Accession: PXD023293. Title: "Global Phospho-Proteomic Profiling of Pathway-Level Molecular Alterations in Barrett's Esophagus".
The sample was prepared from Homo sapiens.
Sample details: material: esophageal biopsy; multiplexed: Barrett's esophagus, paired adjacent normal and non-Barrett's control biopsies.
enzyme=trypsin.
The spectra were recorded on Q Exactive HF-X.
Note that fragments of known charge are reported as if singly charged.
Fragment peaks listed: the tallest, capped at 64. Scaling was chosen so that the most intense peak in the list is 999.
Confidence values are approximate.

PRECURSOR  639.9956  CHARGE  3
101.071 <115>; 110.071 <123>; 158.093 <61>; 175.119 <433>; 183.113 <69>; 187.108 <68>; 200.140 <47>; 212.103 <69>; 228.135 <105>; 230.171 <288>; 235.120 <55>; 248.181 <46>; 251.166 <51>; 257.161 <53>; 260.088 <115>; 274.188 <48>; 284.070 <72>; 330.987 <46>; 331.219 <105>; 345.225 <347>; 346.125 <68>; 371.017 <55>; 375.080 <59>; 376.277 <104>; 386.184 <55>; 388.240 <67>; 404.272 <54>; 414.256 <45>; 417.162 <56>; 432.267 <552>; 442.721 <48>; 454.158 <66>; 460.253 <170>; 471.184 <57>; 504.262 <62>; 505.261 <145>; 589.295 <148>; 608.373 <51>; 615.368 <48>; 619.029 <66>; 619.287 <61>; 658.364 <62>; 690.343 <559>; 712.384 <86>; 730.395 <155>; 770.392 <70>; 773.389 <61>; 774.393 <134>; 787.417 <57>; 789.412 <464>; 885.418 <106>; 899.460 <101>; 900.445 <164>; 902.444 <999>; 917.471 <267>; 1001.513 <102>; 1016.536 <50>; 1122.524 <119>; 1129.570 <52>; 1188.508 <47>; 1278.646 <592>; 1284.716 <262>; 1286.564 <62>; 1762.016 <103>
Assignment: [+229.1629]-TTPNSGDVQVTEDAVR (very strong)
Mods: a TMT 6/10/11-plex tag on the N-terminus
Calculated monoisotopic mass: 1916.9642 Da
Precursor mass error: +0.4 ppm
Bond coverage: 13 of 15
Species: Homo sapiens
Precursor neutral mass: 1916.965 Da
Stretches of unproven order: P3-S5
Peak assignments: {"101.071": "imm Q", "158.093": "y1-NH3", "175.119": "y1", "200.140": "int(VQ-CO)", "212.103": "int(PN)", "228.135": "int(VQ)", "230.171": "cleaved tag", "257.161": "y2-NH3", "260.088": "int(SGD)", "274.188": "y2", "331.219": "b1", "345.225": "y3", "346.125": "int(TED)", "404.272": "a2", "414.256": "b2-H2O", "417.162": "int(TEDA)", "432.267": "b2", "460.253": "y4", "471.184": "int(PNSGD)", "589.295": "y5", "690.343": "y6", "712.384": "b5-H2O", "730.395": "b5", "770.392": "b6-NH3", "787.417": "b6", "789.412": "y7", "885.418": "b7-NH3", "899.460": "y8-H2O", "900.445": "y8-NH3", "902.444": "b7", "917.471": "y8", "1001.513": "b8", "1016.536": "y9", "1129.570": "b9"}